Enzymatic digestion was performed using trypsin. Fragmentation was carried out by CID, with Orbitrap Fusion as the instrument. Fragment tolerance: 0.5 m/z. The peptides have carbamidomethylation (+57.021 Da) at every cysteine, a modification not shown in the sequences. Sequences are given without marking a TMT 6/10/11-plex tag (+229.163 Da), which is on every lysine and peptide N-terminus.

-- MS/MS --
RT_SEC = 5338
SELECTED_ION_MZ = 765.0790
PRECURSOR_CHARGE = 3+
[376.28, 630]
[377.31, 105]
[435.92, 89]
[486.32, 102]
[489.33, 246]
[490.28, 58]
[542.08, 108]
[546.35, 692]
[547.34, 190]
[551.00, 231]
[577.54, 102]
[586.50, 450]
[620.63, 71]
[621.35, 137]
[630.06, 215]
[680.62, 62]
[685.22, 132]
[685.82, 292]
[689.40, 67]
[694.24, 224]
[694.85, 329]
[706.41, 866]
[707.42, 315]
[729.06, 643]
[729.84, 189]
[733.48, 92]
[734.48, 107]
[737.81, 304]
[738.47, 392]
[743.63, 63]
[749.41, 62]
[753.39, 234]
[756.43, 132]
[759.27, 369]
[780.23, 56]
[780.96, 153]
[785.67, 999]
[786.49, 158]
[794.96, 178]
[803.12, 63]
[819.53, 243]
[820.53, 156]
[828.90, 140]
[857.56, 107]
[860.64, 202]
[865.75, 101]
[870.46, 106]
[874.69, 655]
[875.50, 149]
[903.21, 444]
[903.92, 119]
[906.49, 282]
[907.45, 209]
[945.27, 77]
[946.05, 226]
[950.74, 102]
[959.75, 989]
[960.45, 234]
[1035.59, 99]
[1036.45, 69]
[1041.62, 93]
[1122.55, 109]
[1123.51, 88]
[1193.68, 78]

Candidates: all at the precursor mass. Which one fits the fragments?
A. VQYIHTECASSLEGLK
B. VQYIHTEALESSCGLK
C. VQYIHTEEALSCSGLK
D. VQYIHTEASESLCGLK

The answer is D. Matched b and y fragment ions: 16 for A, 18 for B, 15 for C and 23 for D.

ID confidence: 99%
Fragment ions: 376.28 [y1]; 377.31 [y1 isotope]; 435.92 [b5²⁺]; 486.32 [b6²⁺]; 489.33 [y2]; 490.28 [y2 isotope]; 546.35 [y3]; 547.34 [y3 isotope]; 551.00 [b7²⁺]; 586.50 [b8²⁺]; 630.06 [b9²⁺]; 689.40 [y4-NH3]; 694.85 [b10²⁺]; 706.41 [y4]; 707.42 [y4 isotope]; 729.06 [b11-H2O²⁺]; 733.48 [b4]; 737.81 [b11²⁺]; 759.27 [precursor-H2O³⁺]; 780.96 [y12²⁺]; 819.53 [y5]; 820.53 [y5 isotope]; 870.46 [b5]; 874.69 [b13²⁺]; 903.21 [b14²⁺]; 906.49 [y6]; 907.45 [y6 isotope]; 959.75 [b15²⁺]; 1035.59 [y7]; 1036.45 [y7 isotope]; 1122.55 [y8]; 1123.51 [y8 isotope]; 1193.68 [y9]